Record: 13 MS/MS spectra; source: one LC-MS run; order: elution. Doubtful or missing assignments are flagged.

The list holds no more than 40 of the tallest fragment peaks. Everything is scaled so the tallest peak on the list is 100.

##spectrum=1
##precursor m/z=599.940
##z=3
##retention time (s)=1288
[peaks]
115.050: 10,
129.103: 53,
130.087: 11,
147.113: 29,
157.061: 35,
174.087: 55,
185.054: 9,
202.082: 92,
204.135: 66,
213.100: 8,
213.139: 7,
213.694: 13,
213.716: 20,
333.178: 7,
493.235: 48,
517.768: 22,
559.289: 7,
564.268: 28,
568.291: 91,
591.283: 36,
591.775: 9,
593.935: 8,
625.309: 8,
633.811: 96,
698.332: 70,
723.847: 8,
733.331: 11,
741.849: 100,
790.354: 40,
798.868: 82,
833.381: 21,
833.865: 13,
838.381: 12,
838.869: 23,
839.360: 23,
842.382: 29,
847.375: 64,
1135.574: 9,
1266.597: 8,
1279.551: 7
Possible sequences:
- NSNSEMTSRVQSGSEGK	99%
Fragment annotation: y1-H2O at 129.103, y1-NH3 at 130.087, y1 at 147.113, a2 at 174.087, b2-NH3 at 185.054, b2 at 202.082, y2 at 204.135, y3 at 333.178, y10^2 at 517.768, y11-H2O^2 at 559.289, y6 at 564.268, y11^2 at 568.291, p-H2O^3 at 593.935, y12^2 at 633.811, y13^2 at 698.332, y14^2 at 741.849, y15-NH3^2 at 790.354, y15^2 at 798.868, y16-H2O^2 at 833.381, y16-NH3^2 at 833.865, y16^2 at 842.382, y11 at 1135.574

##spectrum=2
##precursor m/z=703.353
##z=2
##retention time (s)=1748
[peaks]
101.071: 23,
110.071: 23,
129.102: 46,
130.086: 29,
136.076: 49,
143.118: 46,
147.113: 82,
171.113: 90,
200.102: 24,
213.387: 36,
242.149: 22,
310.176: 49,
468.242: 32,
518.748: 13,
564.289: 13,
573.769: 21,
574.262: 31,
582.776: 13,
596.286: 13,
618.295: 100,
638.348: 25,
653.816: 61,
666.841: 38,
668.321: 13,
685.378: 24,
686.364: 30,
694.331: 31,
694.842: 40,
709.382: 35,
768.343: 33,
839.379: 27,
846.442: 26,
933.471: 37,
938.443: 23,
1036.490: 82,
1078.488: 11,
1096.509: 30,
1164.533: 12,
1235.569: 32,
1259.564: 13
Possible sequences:
- VAAQCSHAAVSAYK	99%
Fragment annotation: Q immonium at 101.071, H immonium at 110.071, y1-H2O at 129.102, y1-NH3 at 130.086, Y immonium at 136.076, a2 at 143.118, y1 at 147.113, b2 at 171.113, int. AQ at 200.102, b3 at 242.149, y2 at 310.176, y4 at 468.242, y10^2 at 518.748, y11-H2O^2 at 573.769, y11-NH3^2 at 574.262, y11^2 at 582.776, y12^2 at 618.295, y6 at 638.348, y13^2 at 653.816, p-H2O^2 at 694.331, p-NH3^2 at 694.842, y7 at 709.382, b8 at 768.343, b9 at 839.379, y8 at 846.442, y9 at 933.471, b10 at 938.443, y10 at 1036.490, b12 at 1096.509, y11 at 1164.533, y12 at 1235.569, b13 at 1259.564

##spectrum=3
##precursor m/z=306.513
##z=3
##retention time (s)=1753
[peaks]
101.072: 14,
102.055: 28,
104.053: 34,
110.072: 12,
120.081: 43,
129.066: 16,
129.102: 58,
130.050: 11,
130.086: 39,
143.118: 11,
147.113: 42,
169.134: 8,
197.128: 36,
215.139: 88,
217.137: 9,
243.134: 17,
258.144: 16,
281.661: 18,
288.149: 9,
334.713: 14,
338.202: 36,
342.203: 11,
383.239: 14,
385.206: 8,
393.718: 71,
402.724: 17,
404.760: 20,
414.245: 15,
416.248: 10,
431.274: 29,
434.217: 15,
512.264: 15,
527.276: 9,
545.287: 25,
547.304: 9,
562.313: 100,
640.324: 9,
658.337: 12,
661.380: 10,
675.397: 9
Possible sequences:
- LEIMRQK	99%
Fragment annotation: Q immonium at 101.072, E immonium at 102.055, M immonium at 104.053, y1-H2O at 129.102, y1-NH3 at 130.086, y1 at 147.113, a2 at 215.139, b2 at 243.134, y2-NH3 at 258.144, y4^2 at 281.661, int. MR at 288.149, y5^2 at 338.202, y6-H2O^2 at 393.718, y6^2 at 402.724, y3-NH3 at 414.245, y3 at 431.274, y4-NH3 at 545.287, y4 at 562.313, y5 at 675.397

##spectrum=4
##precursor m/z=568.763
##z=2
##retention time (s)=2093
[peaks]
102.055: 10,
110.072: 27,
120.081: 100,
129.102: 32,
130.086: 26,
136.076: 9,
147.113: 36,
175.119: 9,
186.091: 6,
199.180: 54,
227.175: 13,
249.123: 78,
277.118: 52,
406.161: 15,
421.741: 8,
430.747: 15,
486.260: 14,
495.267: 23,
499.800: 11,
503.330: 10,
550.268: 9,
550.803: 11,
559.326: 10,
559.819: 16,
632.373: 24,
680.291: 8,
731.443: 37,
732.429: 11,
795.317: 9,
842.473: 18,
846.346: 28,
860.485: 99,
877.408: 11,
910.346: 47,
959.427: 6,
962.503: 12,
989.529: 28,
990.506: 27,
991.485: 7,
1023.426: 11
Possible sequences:
- LLDDAM[Oxidation]EADK	99%
Fragment annotation: E immonium at 102.055, y1-H2O at 129.102, y1-NH3 at 130.086, y1 at 147.113, a2 at 199.180, b2 at 227.175, y6 at 680.291, y7 at 795.317, y8-CH4SO at 846.346, y8 at 910.346, y9-CH4SO at 959.427, y9 at 1023.426
Probably mixed in: FEEVERSLK [z=2] - b2 at 277.118, b3 at 406.161, y4 at 503.330, y5 at 632.373, y6 at 731.443, y7 at 860.485, b7 at 877.408, y8 at 989.529

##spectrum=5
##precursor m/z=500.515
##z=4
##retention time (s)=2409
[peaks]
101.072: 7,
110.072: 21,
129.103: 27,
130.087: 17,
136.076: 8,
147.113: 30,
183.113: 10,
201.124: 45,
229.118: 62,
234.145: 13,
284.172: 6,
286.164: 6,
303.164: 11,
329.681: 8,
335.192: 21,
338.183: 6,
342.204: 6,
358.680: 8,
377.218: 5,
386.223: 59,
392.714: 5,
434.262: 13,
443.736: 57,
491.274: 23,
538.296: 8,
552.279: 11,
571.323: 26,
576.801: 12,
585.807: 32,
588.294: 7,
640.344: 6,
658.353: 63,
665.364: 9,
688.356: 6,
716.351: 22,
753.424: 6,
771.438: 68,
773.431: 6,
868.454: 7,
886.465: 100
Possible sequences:
- LCRTNQIGTVNDRLMHK	90%
Fragment annotation: Q immonium at 101.072, H immonium at 110.072, y1-H2O at 129.103, y1-NH3 at 130.087, y1 at 147.113, int. TV-H2O at 183.113, int. TV at 201.124, b4-NH3^2 at 229.118, y2 at 284.172, y8^3 at 338.183, b6^2 at 358.680, b8^2 at 443.736, int. RLMH at 538.296, y10-H2O^2 at 576.801, y10^2 at 585.807, b5 at 588.294, a6 at 688.356, b6 at 716.351, b8-H2O at 868.454, b8 at 886.465
Probably mixed in: IDLSHVTSK [z=2] - y2 at 234.145, y3 at 335.192, b3 at 342.204, y4 at 434.262, y5 at 571.323, y6 at 658.353, b6 at 665.364, y7 at 771.438

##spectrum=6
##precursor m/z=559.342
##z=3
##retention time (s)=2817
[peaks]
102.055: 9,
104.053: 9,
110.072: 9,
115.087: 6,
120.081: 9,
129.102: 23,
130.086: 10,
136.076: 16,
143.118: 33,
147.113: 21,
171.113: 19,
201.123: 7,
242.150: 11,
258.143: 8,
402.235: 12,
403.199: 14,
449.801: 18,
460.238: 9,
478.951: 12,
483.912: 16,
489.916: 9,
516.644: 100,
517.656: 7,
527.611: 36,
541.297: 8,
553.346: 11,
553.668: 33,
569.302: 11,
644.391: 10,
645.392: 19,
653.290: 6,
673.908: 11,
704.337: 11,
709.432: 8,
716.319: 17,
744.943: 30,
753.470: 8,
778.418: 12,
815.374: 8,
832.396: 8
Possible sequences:
- AVAAPRPDRLVNRLK	90%
Fragment annotation: y1-H2O at 129.102, y1-NH3 at 130.086, a2 at 143.118, y1 at 147.113, b2 at 171.113, b3 at 242.150, y7^2 at 449.801, p-NH3^3 at 553.668, y11-NH3^2 at 673.908, y13-NH3^2 at 744.943, b8 at 778.418

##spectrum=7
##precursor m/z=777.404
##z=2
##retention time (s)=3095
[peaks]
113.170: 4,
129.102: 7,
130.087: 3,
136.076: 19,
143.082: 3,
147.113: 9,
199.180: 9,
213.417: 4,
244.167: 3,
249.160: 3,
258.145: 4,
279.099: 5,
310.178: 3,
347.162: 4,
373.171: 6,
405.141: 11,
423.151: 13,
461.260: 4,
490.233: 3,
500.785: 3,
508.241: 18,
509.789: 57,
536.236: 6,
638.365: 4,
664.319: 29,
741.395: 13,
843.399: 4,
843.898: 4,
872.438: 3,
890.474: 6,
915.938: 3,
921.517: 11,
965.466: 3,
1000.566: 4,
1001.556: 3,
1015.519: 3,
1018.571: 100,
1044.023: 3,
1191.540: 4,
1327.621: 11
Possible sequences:
- YDSGIPPYSRASLK	90%
Fragment annotation: y1-H2O at 129.102, y1-NH3 at 130.087, Y immonium at 136.076, y1 at 147.113, int. SGI at 258.145, b2 at 279.099, int. DSGI at 373.171, b4-H2O at 405.141, b4 at 423.151, y8^2 at 461.260, y9-H2O^2 at 500.785, a5 at 508.241, y9^2 at 509.789, b5 at 536.236, y12^2 at 638.365, y8 at 921.517, y9-H2O at 1000.566, y9 at 1018.571

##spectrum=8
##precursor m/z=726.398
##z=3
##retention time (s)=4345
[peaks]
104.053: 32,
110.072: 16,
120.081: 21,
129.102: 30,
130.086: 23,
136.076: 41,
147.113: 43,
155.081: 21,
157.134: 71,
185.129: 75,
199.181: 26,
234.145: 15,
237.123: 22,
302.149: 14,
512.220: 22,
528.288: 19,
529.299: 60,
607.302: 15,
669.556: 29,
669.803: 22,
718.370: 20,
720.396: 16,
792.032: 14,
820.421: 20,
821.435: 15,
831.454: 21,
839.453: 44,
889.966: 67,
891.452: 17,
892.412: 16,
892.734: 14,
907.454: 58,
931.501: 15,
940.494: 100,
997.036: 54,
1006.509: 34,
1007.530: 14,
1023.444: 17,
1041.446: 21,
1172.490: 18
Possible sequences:
- ALLTTGSLRVSEQTLQSASSK	90%
Fragment annotation: y1-H2O at 129.102, y1-NH3 at 130.086, y1 at 147.113, a2 at 157.134, b2 at 185.129, y2 at 234.145, y6 at 607.302, y7 at 720.396, y8 at 821.435, y16^2 at 839.453, y17^2 at 889.966, y9-H2O at 931.501, y18^2 at 940.494, y19^2 at 997.036, b20-NH3^2 at 1007.530
Probably mixed in: ARMMEYGTTMVSYQPLGDK [z=3] - y5 at 529.299, y7 at 820.421, y8 at 907.454, b9 at 1041.446, b10 at 1172.490

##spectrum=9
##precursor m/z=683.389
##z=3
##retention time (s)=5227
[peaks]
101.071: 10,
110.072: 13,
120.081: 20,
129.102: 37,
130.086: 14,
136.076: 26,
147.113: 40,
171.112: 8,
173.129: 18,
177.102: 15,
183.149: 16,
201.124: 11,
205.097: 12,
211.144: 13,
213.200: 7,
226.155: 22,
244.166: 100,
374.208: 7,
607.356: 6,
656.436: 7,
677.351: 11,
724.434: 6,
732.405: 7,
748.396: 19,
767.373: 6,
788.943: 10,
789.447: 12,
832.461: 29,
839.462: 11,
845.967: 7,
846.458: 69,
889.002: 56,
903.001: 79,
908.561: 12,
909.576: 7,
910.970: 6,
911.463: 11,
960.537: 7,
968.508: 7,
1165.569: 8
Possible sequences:
- LDDMINRPRWVVPVLPK	90%
Fragment annotation: y1-H2O at 129.102, y1-NH3 at 130.086, y1 at 147.113, int. LP-CO at 183.149, a2 at 201.124, int. LP at 211.144, y2-H2O at 226.155, y2 at 244.166, b12^2 at 748.396, b14^2 at 846.458, b15^2 at 903.001

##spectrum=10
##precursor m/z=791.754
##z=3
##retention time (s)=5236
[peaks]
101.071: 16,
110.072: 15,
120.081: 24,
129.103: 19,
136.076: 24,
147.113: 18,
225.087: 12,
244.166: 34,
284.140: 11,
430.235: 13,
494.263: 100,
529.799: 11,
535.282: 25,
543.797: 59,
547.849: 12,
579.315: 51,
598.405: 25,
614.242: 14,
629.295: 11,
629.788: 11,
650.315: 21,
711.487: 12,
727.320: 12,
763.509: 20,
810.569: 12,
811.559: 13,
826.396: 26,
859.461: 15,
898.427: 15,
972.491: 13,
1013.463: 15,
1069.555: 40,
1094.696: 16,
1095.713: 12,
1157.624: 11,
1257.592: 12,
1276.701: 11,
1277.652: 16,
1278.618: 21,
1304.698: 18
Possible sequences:
- AARFHYLQVAFPGASDADLVPK	90%
Fragment annotation: Q immonium at 101.071, H immonium at 110.072, F immonium at 120.081, y1-H2O at 129.103, Y immonium at 136.076, y1 at 147.113, y2 at 244.166, b7^2 at 430.235, b8^2 at 494.263, y11^2 at 535.282, b9^2 at 543.797, b10^2 at 579.315, b7 at 859.461, y11 at 1069.555, b10 at 1157.624, a11 at 1276.701, b11 at 1304.698

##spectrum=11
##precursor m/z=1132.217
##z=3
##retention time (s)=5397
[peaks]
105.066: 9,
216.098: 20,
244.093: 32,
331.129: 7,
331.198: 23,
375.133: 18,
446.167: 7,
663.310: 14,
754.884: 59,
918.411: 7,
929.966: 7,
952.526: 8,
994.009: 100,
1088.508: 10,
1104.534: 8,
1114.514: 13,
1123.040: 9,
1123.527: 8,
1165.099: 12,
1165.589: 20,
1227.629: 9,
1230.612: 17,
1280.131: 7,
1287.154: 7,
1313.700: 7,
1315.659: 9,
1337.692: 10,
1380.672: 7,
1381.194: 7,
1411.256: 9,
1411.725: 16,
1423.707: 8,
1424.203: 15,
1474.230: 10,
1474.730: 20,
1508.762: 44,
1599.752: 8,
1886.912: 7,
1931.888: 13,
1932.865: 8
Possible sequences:
- SQDGGEFTSTGLALASHQVPPSPLVSTNGPGEEK	60%
Fragment annotation: b2 at 216.098, int. GGE at 244.093, b3 at 331.129, y15^2 at 754.884, y9 at 918.411, y12 at 1227.629, b25-NH3^2 at 1230.612, y26^2 at 1287.154, y27^2 at 1337.692, b28-H2O^2 at 1381.194, y14 at 1411.725, y15 at 1508.762, b19 at 1886.912

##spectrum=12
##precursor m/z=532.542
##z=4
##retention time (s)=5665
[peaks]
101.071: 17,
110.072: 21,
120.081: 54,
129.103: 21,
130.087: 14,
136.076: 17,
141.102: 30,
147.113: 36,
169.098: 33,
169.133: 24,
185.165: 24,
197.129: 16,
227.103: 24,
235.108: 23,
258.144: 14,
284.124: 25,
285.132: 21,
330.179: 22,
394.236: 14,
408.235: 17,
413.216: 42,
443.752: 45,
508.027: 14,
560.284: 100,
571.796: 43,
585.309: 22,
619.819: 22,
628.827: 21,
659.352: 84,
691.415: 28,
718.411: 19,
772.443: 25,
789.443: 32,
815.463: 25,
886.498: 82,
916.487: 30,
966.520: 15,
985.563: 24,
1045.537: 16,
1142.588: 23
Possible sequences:
- VPAFVRMIAPEGSLVFHEK	99%
Fragment annotation: H immonium at 110.072, F immonium at 120.081, y1-H2O at 129.103, y1-NH3 at 130.087, int. PA-CO at 141.102, y1 at 147.113, int. PA at 169.098, a2 at 169.133, b2 at 197.129, int. PE at 227.103, y2-H2O at 258.144, int. PEG at 284.124, y5^2 at 330.179, y3 at 413.216, y4 at 560.284, y10^2 at 571.796, y5 at 659.352, y6 at 772.443, y8 at 916.487, b9 at 985.563, y9 at 1045.537, y10 at 1142.588

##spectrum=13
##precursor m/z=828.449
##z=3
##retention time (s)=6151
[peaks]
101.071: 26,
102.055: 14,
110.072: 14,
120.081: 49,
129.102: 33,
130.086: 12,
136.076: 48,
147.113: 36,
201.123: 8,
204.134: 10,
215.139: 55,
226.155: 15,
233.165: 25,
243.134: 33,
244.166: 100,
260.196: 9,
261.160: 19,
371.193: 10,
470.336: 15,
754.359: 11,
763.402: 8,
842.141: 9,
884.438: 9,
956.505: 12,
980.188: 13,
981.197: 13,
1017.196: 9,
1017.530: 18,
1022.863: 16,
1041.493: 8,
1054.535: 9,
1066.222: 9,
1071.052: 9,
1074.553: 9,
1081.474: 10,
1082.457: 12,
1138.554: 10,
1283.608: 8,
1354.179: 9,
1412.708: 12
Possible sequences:
- EGSLHARDPVGGTTEFLFVPLIK	60%
Fragment annotation: a1 at 102.055, H immonium at 110.072, F immonium at 120.081, y1-H2O at 129.102, y1-NH3 at 130.086, y1 at 147.113, y2 at 260.196, y4 at 470.336, b15^2 at 754.359, b17^2 at 884.438

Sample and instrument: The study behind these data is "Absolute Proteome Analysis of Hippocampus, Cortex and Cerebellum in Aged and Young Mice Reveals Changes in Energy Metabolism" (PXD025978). The sample analysed here came from Mus musculus. Sample details: strain: C57BL/10J; extract: SDS lysate, MED FASP LysC and trypsin digest. Digest: trypsin. Measured on Q Exactive HF (HCD).